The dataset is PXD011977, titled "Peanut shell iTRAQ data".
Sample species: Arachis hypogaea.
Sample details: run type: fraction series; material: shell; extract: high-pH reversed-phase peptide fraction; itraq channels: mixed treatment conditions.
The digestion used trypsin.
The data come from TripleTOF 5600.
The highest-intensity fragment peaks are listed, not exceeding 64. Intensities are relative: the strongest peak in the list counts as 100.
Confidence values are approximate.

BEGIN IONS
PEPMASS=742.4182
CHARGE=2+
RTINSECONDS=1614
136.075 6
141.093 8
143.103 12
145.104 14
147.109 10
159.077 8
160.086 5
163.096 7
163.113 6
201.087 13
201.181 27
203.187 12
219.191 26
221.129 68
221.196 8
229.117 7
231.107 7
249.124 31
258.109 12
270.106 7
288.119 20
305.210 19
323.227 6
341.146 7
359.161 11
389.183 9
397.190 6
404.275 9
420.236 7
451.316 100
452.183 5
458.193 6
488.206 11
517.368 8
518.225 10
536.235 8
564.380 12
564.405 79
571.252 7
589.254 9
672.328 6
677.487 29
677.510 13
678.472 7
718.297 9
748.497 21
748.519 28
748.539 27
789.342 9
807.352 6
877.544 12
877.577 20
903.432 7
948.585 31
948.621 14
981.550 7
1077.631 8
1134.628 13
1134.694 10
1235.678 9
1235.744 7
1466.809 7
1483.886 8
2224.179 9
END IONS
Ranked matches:
* TFTGEAEALLK(itraq8): 99%
Chemical formula: C60[13C]7H110N15[15N]O21; Calculated mass: 1482.8237 Da; Precursor mass error: -1.2 ppm; Explained intensity: 52%; Bond coverage: 8 of 10; Residues whose order the peaks leave open: T1-F2, T3-G4
Identified fragments: 451.316 -> y(1), 564.405 -> y(2), 677.487 -> y(3), 748.519 -> y(4), 877.577 -> y(5), 948.621 -> y(6), 1077.631 -> y(7), 249.124 -> b(2), 536.235 -> b(5), 807.352 -> b(8), 389.183 -> b(4)-H2O, 518.225 -> b(5)-H2O, 589.254 -> b(6)-H2O, 718.297 -> b(7)-H2O, 789.342 -> b(8)-H2O, 221.129 -> a(2), 159.077 -> int TG, 201.087 -> int EA, 258.109 -> int GEA, 270.106 -> int TGE-H2O, 288.119 -> int TGE